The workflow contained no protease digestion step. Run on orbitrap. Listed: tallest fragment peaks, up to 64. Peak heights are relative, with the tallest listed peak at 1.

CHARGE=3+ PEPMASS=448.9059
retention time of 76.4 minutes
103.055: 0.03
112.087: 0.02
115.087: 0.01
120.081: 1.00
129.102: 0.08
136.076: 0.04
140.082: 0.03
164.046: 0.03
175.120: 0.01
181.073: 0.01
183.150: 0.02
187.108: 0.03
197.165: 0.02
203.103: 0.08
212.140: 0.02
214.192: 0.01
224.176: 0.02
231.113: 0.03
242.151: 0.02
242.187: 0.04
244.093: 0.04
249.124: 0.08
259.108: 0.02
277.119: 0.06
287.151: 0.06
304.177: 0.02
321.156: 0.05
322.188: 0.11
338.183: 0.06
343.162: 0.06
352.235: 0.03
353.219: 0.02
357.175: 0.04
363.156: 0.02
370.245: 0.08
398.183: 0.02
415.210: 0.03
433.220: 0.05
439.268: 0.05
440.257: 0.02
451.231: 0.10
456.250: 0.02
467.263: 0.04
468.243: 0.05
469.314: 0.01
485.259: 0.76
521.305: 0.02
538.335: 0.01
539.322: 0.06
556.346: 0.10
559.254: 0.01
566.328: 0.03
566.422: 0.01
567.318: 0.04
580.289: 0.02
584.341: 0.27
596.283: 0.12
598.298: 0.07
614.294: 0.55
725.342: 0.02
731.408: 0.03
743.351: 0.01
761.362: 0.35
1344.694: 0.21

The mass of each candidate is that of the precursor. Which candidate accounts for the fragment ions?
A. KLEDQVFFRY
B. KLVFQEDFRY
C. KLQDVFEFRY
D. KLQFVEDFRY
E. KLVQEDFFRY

C, peptide KLQDVFEFRY. b and y ions with a match: 3 for A, 3 for B, 7 for C, 4 for D and 4 for E.

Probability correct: 99%
What each peak is: 112.087 is immonium R-NH3 | 120.081 is immonium F | 136.076 is immonium Y | 214.192 is a2 | 224.176 is b2-H2O | 242.151 is int. LQ | 242.187 is b2 | 244.093 is int. QD | 249.124 is int. FE-CO | 259.108 is int. FE-H2O | 277.119 is int. FE | 304.177 is int. FR | 321.156 is y2-NH3 | 338.183 is y2 | 343.162 is int. QDV | 352.235 is b3-H2O | 353.219 is b3-NH3 | 357.175 is int. LQD | 370.245 is b3 | 415.210 is int. EFR-H2O | 433.220 is int. EFR | 467.263 is b4-H2O | 468.243 is b4-NH3 | 556.346 is a5 | 566.328 is b5-H2O | 567.318 is b5-NH3 | 580.289 is int. FEFR | 584.341 is b5 | 596.283 is y4-H2O | 614.294 is y4 | 731.408 is b6 | 743.351 is y5-H2O | 761.362 is y5 | 1344.694 is prec